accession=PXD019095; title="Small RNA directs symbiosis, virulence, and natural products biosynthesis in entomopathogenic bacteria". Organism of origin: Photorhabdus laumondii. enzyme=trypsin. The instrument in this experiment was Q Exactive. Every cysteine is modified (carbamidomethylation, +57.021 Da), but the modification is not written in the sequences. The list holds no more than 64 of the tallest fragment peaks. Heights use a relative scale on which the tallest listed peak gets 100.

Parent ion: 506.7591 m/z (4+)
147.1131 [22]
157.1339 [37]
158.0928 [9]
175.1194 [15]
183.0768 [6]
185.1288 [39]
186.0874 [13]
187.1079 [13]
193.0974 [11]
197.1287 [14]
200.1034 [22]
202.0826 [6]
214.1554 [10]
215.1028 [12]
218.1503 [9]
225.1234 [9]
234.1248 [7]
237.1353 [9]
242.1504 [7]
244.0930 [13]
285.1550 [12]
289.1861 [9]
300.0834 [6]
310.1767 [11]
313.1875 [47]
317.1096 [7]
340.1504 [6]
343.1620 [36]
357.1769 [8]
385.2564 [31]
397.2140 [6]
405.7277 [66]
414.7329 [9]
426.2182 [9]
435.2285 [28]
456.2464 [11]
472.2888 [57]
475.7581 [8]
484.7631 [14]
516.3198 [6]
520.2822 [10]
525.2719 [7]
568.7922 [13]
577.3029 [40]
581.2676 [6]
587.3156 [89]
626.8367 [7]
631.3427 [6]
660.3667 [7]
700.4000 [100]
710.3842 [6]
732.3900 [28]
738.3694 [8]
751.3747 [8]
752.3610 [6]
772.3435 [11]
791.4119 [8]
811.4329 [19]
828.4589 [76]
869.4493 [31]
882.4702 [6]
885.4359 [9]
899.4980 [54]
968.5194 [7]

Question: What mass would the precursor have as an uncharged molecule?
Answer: 2023.007 Da [(m/z − 1.00728) × 4].

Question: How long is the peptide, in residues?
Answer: Length: 19 residues.

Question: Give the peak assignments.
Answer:
y1 +K: 147.1131
y2 +A: 218.1503
y3 +A: 289.1861
y5 +VQ: 516.3198
y6 +D: 631.3427
y7 +T: 732.3900
y8 +H: 869.4493
y8²⁺: 435.2285
y9 +V: 968.5194
y9²⁺: 484.7631
y10²⁺ +A: 520.2822
y11²⁺ +N: 577.3029
y12²⁺ +V: 626.8367
b2 +VD: 215.1028
b3 +Q: 343.1620
b4 +L: 456.2464
b7 +SND: 772.3435
y8-H2O²⁺: 426.2182
y9-H2O²⁺: 475.7581
y11-NH3²⁺: 568.7922
b5-H2O: 525.2719
a2: 187.1079
int(VNA): 285.1550
int(SND): 317.1096
int(DQL): 357.1769

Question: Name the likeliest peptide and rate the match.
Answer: VDQLSNDVNAVHTDVQAAK
Confidence: confident, 99%
Other candidates: n/a
Another precursor seems to contribute: IAQLDSPLR, charge 2, m/z 506.79; its peaks: y1 175.1194, b2 185.1288, b3 313.1875, y3 385.2564, y4 472.2888, y5 587.3156, y6 700.4000, y7 828.4589, y8 899.4980